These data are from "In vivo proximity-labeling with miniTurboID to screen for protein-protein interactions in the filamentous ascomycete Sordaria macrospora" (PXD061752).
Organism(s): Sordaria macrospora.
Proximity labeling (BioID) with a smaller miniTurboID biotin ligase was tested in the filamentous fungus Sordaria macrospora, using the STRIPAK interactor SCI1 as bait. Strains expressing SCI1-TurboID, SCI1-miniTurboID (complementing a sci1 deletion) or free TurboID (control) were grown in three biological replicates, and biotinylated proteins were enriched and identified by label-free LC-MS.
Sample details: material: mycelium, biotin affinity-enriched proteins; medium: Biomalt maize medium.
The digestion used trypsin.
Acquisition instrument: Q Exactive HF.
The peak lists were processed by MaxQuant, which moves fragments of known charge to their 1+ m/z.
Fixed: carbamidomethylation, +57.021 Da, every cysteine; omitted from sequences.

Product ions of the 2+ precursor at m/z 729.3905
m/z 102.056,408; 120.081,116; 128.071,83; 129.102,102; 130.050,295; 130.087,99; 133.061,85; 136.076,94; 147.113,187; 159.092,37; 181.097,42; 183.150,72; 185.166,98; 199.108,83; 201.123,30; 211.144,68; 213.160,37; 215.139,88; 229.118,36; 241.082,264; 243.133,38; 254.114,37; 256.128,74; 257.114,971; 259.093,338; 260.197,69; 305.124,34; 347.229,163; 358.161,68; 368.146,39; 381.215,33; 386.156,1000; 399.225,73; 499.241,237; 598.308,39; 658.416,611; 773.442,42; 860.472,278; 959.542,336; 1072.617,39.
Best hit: [Formyl]-VEEIVSDPTLSLK (probable)
Chemical formula: C64H108N14O24 | Theoretical neutral mass: 1456.7661 Da | Precursor mass error: +0.2 ppm | Matched intensity: 86% | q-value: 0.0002 | From protein: non-chaperonin molecular chaperone ATPase (SMACR_04972, A0A8S8ZGD3) | Organism: Sordaria macrospora | Measured neutral mass: 1456.766 Da | Order not shown by the fragments: P8-L10
Explained peaks:
m/z 102.056,408 immonium E; 120.081,116 unknown; 128.071,83 b1; 129.102,102 y1-H2O; 130.050,295 unknown; 130.087,99 y1-NH3; 133.061,85 unknown; 136.076,94 unknown; 147.113,187 y1; 159.092,37 unknown; 181.097,42 int PT-H2O; 183.150,72 unknown; 185.166,98 int IV-CO; 199.108,83 int PT; 201.123,30 int LS; 211.144,68 unknown; 213.160,37 int IV; 215.139,88 int TL; 229.118,36 a2; 241.082,264 int EE-H2O; 243.133,38 int EI; 254.114,37 unknown; 256.128,74 unknown; 257.114,971 b2; 259.093,338 int EE; 260.197,69 y2; 305.124,34 unknown; 347.229,163 y3; 358.161,68 a3; 368.146,39 b3-H2O; 381.215,33 unknown; 386.156,1000 b3; 399.225,73 int PTLS; 499.241,237 b4; 598.308,39 b5; 658.416,611 y6; 773.442,42 y7; 860.472,278 y8; 959.542,336 y9; 1072.617,39 y10.